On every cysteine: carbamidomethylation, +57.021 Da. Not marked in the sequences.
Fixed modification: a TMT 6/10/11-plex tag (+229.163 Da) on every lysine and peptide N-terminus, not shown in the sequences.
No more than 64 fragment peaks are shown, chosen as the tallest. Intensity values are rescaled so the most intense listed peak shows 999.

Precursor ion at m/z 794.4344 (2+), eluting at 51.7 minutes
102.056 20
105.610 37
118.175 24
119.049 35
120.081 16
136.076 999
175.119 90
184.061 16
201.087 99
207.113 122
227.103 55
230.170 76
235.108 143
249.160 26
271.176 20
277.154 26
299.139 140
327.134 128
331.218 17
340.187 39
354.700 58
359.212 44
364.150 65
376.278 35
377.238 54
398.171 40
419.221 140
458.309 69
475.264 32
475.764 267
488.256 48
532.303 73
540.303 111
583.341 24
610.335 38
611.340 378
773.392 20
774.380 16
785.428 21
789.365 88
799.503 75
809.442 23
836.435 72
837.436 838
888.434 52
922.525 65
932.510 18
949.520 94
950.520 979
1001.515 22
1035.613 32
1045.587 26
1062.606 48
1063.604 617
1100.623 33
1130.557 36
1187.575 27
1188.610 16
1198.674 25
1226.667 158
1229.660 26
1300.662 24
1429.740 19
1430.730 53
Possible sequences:
#1 EEWDVIEGLIR - high
Mods: only the fixed ones; Monoisotopic mass: 1586.8507 Da; Precursor mass error: +2.2 ppm; Measured neutral mass: 1586.854 Da; Order not fixed by the main ion series: W3-D4
Marked peaks:
175.119,y1
789.365,b4
230.170,intact tag
799.503,y7
458.309,y4
888.434,b5
488.256,b2
359.212,b1
1130.557,b7
1187.575,b8
1229.660,y10
1300.662,b9
1001.515,b6
785.428,precursor-H2O²⁺
271.176,y2-NH3
102.056,immonium E
331.218,a1

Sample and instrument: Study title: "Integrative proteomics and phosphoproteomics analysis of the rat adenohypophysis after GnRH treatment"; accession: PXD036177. Species: Rattus norvegicus. Conditions of this sample: material: adenohypophysis; multiplexed conditions: negative control and GnRH (gonadorelin) treated. The enzyme used for digestion was trypsin. Precursors were fragmented using HCD; instrument: Q Exactive HF.